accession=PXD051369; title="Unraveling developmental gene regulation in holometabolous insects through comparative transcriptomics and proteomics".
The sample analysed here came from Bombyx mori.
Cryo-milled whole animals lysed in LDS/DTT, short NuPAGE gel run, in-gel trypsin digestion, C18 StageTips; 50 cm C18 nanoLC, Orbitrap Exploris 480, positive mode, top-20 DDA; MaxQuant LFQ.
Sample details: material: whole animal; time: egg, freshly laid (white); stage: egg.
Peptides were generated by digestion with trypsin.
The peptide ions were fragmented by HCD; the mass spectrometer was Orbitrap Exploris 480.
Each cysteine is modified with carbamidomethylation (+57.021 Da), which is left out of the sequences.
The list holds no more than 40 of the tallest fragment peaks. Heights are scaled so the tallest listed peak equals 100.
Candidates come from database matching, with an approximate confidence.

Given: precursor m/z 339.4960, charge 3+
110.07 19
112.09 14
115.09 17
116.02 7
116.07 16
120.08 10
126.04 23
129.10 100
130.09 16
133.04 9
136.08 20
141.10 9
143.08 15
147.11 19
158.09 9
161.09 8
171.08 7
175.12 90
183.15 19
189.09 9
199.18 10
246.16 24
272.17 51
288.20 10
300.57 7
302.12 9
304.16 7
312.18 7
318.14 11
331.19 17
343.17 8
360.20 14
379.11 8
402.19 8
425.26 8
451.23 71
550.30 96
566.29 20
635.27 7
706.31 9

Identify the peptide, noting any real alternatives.
AAAPAHCYR (99%)

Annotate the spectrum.
ion	m/z
immonium H	110.07
immonium R-NH3	112.09
a2	115.09
immonium C(cam)	133.04
immonium Y	136.08
b2	143.08
y1-NH3	158.09
y1	175.12
y4^2	318.14
y6^2	402.19
y4	635.27
y5	706.31

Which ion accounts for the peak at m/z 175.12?
m/z 175.12 = y1; the last residue (R), charge 1+.

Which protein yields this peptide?
UBR-type domain-containing protein (A0A8R2M1Z7), residues 3165 to 3173; the same sequence is also encoded elsewhere (other genes: 4).